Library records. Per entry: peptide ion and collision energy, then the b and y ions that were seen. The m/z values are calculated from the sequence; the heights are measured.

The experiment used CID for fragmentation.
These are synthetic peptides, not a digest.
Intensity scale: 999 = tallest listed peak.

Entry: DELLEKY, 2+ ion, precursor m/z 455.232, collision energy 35
• 182.081[679] = y(1)
• 245.077[809] = b(2)
• 310.176[200] = y(2)
• 333.197[40] = y(5)++
• 358.161[579] = b(3)
• 364.695[120] = b(6)++
• 397.718[40] = y(6)++
• 439.219[609] = y(3)
• 471.245[260] = b(4)
• 552.303[799] = y(4)
• 600.288[380] = b(5)
• 665.387[999] = y(5)
• 728.383[629] = b(6)

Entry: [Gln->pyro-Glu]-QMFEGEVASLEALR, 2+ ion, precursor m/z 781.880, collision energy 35
• 243.080[20] = b(2)
• 288.203[110] = y(2)
• 359.240[210] = y(3)
• 390.148[90] = b(3)
• 429.756[10] = y(8)++
• 488.283[559] = y(4)
• 494.277[20] = y(9)++
• 519.191[160] = b(4)
• 522.788[60] = y(10)++
• 576.212[60] = b(5)
• 587.309[40] = y(11)++
• 601.367[280] = y(5)
• 660.843[220] = y(12)++
• 688.399[789] = y(6)
• 705.255[460] = b(6)
• 726.364[40] = y(13)++
• 759.436[999] = y(7)
• 804.323[380] = b(7)
• 858.504[450] = y(8)
• 875.360[509] = b(8)
• 962.392[170] = b(9)
• 987.547[50] = y(9)
• 1044.568[200] = y(10)
• 1075.476[110] = b(10)
• 1173.611[20] = y(11)
• 1204.519[140] = b(11)
• 1275.556[140] = b(12)
• 1388.640[230] = b(13)

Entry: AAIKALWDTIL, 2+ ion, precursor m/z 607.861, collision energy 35
• 245.186[48] = y(2)
• 346.234[32] = y(3)
• 384.261[48] = b(4)
• 455.298[48] = b(5)
• 461.261[161] = y(4)
• 485.771[242] = b(9)++
• 536.824[81] = y(9)++
• 542.313[999] = b(10)++
• 568.382[435] = b(6)
• 572.342[97] = y(10)++
• 647.340[290] = y(5)
• 754.461[274] = b(7)
• 760.424[32] = y(6)
• 831.461[48] = y(7)
• 869.488[81] = b(8)
• 959.556[16] = y(8)
• 970.536[435] = b(9)
• 1083.620[113] = b(10)

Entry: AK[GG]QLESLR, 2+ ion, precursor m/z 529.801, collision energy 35
• 175.119[60] = y(1)
• 288.203[60] = y(2)
• 314.182[240] = b(2)
• 375.235[410] = y(3)
• 442.241[210] = b(3)
• 494.283[220] = y(7)++
• 504.278[330] = y(4)
• 555.325[110] = b(4)
• 617.362[440] = y(5)
• 684.367[160] = b(5)
• 745.420[999] = y(6)
• 771.400[30] = b(6)
• 884.484[80] = b(7)

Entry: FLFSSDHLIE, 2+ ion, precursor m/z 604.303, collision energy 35
• 261.145[340] = y(2)
• 408.228[80] = b(3)
• 417.693[10] = b(7)++
• 474.227[220] = y(8)++
• 495.260[50] = b(4)
• 511.287[30] = y(4)
• 530.769[440] = y(9)++
• 582.292[80] = b(5)
• 626.314[30] = y(5)
• 697.319[10] = b(6)
• 713.346[90] = y(6)
• 800.378[280] = y(7)
• 834.378[20] = b(7)
• 947.462[999] = b(8)
• 1060.546[669] = b(9)

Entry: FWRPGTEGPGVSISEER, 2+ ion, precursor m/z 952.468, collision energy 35
• 304.162[173] = y(2)
• 334.155[67] = b(2)
• 438.725[53] = y(8)++
• 487.251[40] = y(9)++
• 490.256[346] = b(3)
• 515.762[40] = y(10)++
• 520.236[67] = y(4)
• 587.309[27] = b(4)
• 592.796[27] = b(11)++
• 633.320[93] = y(5)
• 636.312[27] = b(12)++
• 644.330[40] = b(5)
• 659.318[40] = y(13)++
• 707.844[160] = y(14)++
• 720.352[280] = y(6)
• 736.370[40] = b(14)++
• 745.378[93] = b(6)
• 785.895[80] = y(15)++
• 800.891[13] = b(15)++
• 819.421[27] = y(7)
• 865.413[67] = b(16)++
• 874.421[759] = b(7)
• 876.442[80] = y(8)
• 878.934[80] = y(16)++
• 931.442[186] = b(8)
• 973.495[173] = y(9)
• 1028.495[40] = b(9)
• 1030.516[999] = y(10)
• 1085.516[53] = b(10)
• 1159.559[93] = y(11)
• 1184.585[213] = b(11)
• 1260.607[93] = y(12)
• 1271.617[67] = b(12)
• 1317.628[93] = y(13)
• 1384.701[173] = b(13)
• 1414.681[946] = y(14)
• 1471.733[67] = b(14)
• 1600.775[559] = b(15)
• 1729.818[346] = b(16)

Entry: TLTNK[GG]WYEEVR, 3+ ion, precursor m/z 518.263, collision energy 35
• 175.119[20] = y(1)
• 215.139[120] = b(2)
• 266.640[10] = y(4)++
• 274.187[60] = y(2)
• 316.187[20] = b(3)
• 348.172[160] = y(5)++
• 403.230[120] = y(3)
• 429.727[130] = b(6)++
• 430.230[50] = b(4)
• 441.211[80] = y(6)++
• 511.259[50] = b(7)++
• 532.273[380] = y(4)
• 562.280[40] = y(7)++
• 575.780[30] = b(8)++
• 619.302[50] = y(8)++
• 640.301[30] = b(9)++
• 669.826[999] = y(9)++
• 672.367[60] = b(5)
• 695.336[300] = y(5)
• 726.367[20] = y(10)++
• 858.447[40] = b(6)
• 881.415[20] = y(6)

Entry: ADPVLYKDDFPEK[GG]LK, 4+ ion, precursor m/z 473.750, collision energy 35
• 187.071[50] = b(2)
• 364.719[40] = y(5)++
• 438.253[20] = y(6)++
• 502.335[20] = y(3)
• 509.248[10] = b(9)++
• 569.310[999] = y(13)+++
• 582.782[20] = b(10)++
• 607.652[30] = y(14)+++
• 617.327[20] = y(9)++
• 631.377[10] = y(4)
• 755.401[30] = y(11)++

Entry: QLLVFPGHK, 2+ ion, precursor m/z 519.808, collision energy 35
• 242.150[222] = b(2)
• 341.193[32] = y(3)
• 342.695[32] = y(6)++
• 355.234[301] = b(3)
• 399.237[95] = y(7)++
• 438.246[476] = y(4)
• 446.756[16] = b(8)++
• 454.302[159] = b(4)
• 455.779[63] = y(8)++
• 585.314[999] = y(5)
• 601.371[95] = b(5)
• 684.383[602] = y(6)
• 797.467[761] = y(7)
• 892.504[48] = b(8)
• 910.551[32] = y(8)